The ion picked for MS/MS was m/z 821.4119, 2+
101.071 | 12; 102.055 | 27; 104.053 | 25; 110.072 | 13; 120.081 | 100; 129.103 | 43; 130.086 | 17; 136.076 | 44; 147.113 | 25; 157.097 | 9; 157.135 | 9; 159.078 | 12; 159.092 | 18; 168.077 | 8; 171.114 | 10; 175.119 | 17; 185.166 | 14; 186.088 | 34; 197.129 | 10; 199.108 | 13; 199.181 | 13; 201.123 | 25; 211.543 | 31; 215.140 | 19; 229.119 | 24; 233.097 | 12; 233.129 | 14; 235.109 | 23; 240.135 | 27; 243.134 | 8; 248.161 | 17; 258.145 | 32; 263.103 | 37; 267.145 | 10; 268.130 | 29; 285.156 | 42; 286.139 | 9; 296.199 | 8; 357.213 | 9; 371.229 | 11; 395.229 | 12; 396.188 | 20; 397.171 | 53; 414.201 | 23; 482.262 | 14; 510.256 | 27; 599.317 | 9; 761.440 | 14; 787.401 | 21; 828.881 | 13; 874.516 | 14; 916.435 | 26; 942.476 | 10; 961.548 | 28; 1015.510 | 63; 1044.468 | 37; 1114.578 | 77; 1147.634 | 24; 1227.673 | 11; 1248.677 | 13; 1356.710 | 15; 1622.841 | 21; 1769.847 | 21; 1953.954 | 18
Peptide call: FDMTWSLTLASELK, 0.99
Modified residues: none
Theoretical neutral mass: 1640.8120 Da
Precursor error: -1.7 ppm
Intensity explained: 29%
Backbone bonds with an ion: 7 of 13
Protein match: Formyltetrahydrofolate deformylase (purU, O34990)
Protein positions: 91-104
Measured neutral mass: 1640.809 Da
Identified fragments: [(147.113, "y1"), (761.440, "y7"), (874.516, "y8"), (961.548, "y9"), (1147.634, "y10"), (1248.677, "y11"), (263.103, "b2"), (129.103, "y1-H2O"), (130.086, "y1-NH3"), (371.229, "y3-H2O"), (235.109, "a2"), (102.055, "imm. E"), (104.053, "imm. M"), (120.081, "imm. F"), (159.092, "imm. W")]

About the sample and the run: The material is from Bacillus subtilis subsp. subtilis str. 168. Sample details: strain: 168. The sample was digested using trypsin. Data acquired on Q Exactive.